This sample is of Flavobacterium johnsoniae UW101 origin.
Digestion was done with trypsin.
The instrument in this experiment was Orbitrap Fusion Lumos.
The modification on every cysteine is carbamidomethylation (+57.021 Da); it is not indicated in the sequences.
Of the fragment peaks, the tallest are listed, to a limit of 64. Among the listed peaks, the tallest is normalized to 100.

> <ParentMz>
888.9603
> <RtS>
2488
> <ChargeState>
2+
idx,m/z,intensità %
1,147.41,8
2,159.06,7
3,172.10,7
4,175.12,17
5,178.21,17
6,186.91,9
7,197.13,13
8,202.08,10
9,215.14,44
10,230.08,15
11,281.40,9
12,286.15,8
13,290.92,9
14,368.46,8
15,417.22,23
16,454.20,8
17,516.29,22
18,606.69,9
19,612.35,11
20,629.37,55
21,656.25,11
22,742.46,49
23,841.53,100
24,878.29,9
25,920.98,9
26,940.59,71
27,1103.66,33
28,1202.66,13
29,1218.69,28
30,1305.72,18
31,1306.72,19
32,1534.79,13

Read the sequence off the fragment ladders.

From precursor m/z 888.9603 and charge 2+, the neutral mass comes to 1775.906 Da.

y series, C-terminal end first, starting from the mass of water plus a proton (19.018):
y1 175.12: +156.10 = R
y3 417.22: +242.10 = a gap that fits N + Q (order open)
y4 516.29: +99.07 = V
y5 629.37: +113.08 = L/I
y6 742.46: +113.09 = L/I
y7 841.53: +99.07 = V
y8 940.59: +99.06 = V
y9 1103.66: +163.07 = Y
y10 1218.69: +115.03 = D
y11 1305.72: +87.03 = S
y13 1534.79: +229.07 = a gap that fits D + N (order open)
Step from the last y ion to MH+: 242.12 = a gap that fits E + L/I, or K + N (order open)

These singly charged ions give only part of the sequence: [gap 242.12][gap 229.07]SDYVVLLV[gap 242.10]R. L is written for L/I.

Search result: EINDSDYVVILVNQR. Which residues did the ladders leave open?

242.12: EI, 242.127 by calculation
229.07: ND, 229.070 by calculation
242.10: NQ, 242.102 by calculation
The peptide's calculated mass is 1775.905 Da.

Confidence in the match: 99%
Peak assignments:
- y1, 175.12
- y3, 417.22
- y4, 516.29
- y5, 629.37
- y6, 742.46
- y7, 841.53
- y8, 940.59
- y9, 1103.66
- y10, 1218.69
- y11, 1305.72
- y13, 1534.79
- y2-NH3, 286.15
- y5-NH3, 612.35
- b4-H2O, 454.20
- b6-H2O, 656.25
- a2, 215.14
- internal ND-CO, 202.08
- internal ND, 230.08
- y11+i, 1306.72